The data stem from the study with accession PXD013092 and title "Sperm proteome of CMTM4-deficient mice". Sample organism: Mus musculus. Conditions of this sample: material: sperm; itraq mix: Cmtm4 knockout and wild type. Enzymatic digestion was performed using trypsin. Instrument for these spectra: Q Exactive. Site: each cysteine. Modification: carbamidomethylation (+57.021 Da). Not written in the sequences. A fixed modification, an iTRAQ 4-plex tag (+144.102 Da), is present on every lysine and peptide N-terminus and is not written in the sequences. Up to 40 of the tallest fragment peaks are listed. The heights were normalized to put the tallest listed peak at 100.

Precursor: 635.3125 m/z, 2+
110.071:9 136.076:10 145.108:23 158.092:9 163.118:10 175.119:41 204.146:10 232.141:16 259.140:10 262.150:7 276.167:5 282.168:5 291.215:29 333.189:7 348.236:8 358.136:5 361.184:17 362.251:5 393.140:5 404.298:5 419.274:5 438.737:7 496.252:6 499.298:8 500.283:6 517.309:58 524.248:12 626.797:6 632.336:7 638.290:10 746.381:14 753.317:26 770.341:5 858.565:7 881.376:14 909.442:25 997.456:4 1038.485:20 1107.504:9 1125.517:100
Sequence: SEYNDQLTR, firm
PTMs: only the fixed ones; Chemical formula: C50[13C]3H84N15[15N]O20; Calculated monoisotopic mass: 1268.6119 Da; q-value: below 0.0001; Protein match: Carnitine O-palmitoyltransferase 2, mitochondrial (Cpt2, P52825); Protein positions: 143-151; Taxon: Mus musculus; Neutral mass: 1268.610 Da
Fragment matches: 517.309 [y4], 175.119 [y1], 753.317 [b5], 909.442 [y7], 145.108 [whole tag], 1038.485 [y8], 361.184 [b2], 232.141 [b1], 746.381 [y6], 881.376 [b6], 524.248 [b3], 638.290 [b4], 136.076 [immonium Y], 259.140 [y2-NH3], 204.146 [a1], 158.092 [y1-NH3], 499.298 [y4-H2O], 333.189 [a2], 632.336 [y5], 496.252 [a3], 500.283 [y4-NH3], 626.797 [parent-NH3++], 358.136 [int. NDQ], 276.167 [y2], 393.140 [int. YND]